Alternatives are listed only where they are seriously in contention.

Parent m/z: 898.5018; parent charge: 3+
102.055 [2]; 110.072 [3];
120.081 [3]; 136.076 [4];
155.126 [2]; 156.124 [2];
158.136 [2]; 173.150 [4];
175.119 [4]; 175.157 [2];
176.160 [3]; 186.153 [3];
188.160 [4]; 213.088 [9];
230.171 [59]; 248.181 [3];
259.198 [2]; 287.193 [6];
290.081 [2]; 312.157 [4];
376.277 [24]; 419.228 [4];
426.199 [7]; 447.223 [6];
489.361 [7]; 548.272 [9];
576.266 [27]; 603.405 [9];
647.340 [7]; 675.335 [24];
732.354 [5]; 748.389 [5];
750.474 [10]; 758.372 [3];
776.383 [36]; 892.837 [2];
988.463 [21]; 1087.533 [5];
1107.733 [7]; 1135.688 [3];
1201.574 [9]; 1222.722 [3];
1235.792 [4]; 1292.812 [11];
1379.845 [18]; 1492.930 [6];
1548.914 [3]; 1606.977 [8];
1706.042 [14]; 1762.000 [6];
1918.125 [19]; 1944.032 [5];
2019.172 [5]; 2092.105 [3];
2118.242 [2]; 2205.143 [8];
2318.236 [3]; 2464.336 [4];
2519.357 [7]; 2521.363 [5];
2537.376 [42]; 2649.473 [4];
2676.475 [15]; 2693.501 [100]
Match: [+229.1629]-GC[+57.0215]EVTPDVNISGQK[+229.1629]FNIK[+229.1629] (99%)
Modifications: a TMT 6/10/11-plex tag on the N-terminus, carbamidomethylation on C2, a TMT 6/10/11-plex tag on K14 and a TMT 6/10/11-plex tag on K18 | Formula: C110[13C]12H200N27[15N]3O35S | Monoisotopic mass: 2692.4827 Da | Mass error: +0.3 ppm | Bond coverage: 16 of 17 | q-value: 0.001 | Taxon: Homo sapiens
What each peak is: [(2693.501, "p"), (230.171, "tag ion"), (776.383, "b5"), (576.266, "b3"), (675.335, "b4"), (376.277, "y1"), (988.463, "b7"), (1918.125, "y13"), (1379.845, "y8"), (1706.042, "y11"), (1292.812, "y7"), (750.474, "y4"), (1201.574, "b9"), (548.272, "a3"), (213.088, "int PD"), (603.405, "y3"), (2205.143, "b16"), (1606.977, "y10"), (647.340, "a4"), (489.361, "y2"), (1107.733, "y5"), (426.199, "int PDVN"), (1492.930, "y9"), (447.223, "b2"), (287.193, "b1"), (1087.533, "b8"), (1944.032, "b14"), (2019.172, "y14"), (748.389, "a5"), (419.228, "a2"), (312.157, "int PDV"), (1235.792, "y6"), (758.372, "b5-H2O"), (120.081, "imm. F"), (2318.236, "b17"), (290.081, "int C[+57.0215]E"), (2118.242, "y15"), (102.055, "imm. E"), (259.198, "a1")]

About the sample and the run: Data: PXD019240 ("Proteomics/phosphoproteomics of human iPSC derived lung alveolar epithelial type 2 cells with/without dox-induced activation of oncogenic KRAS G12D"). The origin of the sample is Homo sapiens. Sample details: strain: iPSC line with NKX2-1 GFP and SFTPC tdTomato reporters; material: iPSC-derived alveolar epithelial type 2 cells; genotype: doxycycline-inducible KRAS G12D in AAVS1; extract: whole proteome; tmt mix: doxycycline vs vehicle. Protease for the digest: trypsin. The peptides were measured on Q Exactive HF-X. Multiply charged fragments may be listed at their singly charged m/z, since the data were charge-deconvoluted.